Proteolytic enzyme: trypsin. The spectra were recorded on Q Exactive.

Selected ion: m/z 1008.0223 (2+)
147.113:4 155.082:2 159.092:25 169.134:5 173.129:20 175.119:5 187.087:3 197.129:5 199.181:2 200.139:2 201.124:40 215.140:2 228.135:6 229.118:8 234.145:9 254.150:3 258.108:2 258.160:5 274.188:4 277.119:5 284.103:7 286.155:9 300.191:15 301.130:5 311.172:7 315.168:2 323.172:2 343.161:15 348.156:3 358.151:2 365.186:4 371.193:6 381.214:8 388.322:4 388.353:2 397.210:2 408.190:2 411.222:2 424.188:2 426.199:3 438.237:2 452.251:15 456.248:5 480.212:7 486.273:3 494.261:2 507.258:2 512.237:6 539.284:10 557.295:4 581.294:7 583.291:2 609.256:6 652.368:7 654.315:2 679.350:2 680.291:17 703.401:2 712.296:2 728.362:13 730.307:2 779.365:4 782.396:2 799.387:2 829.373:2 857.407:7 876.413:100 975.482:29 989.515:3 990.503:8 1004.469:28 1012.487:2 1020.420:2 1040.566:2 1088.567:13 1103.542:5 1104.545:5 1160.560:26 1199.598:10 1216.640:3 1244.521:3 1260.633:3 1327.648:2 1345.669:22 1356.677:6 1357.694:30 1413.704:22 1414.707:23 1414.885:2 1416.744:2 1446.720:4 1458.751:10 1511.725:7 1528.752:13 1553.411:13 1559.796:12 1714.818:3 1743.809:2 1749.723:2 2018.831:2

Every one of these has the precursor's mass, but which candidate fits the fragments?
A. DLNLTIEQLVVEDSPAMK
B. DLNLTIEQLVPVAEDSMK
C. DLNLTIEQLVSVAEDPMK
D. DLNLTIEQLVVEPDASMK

Option B, DLNLTIEQLVPVAEDSMK.

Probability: 98%
Fragment matches: 876.413 y8 | 201.124 a2 | 975.482 y9 | 1345.669 y12 | 680.291 y6 | 343.161 b3 | 1088.567 y10 | 1559.796 y14 | 1458.751 y13 | 539.284 b5-H2O | 1199.598 y11-NH3 | 229.118 b2 | 652.368 b6-H2O | 480.212 y4 | 512.237 PVAED internal | 228.135 LN internal | 609.256 y5 | 371.193 IEQ internal | 169.134 VP-CO internal | 197.129 VP internal | 456.248 b4 | 557.295 b5 | 365.186 y3 | 147.113 y1 | 779.365 y7 | 348.156 y3-NH3 | 258.108 EQ internal | 200.139 LN-CO internal | 315.168 a3 | 397.210 PVAE internal | 215.140 LT internal | 438.237 b4-H2O | 1040.566 b9 | 782.396 b7-NH3 | 1327.648 y12-H2O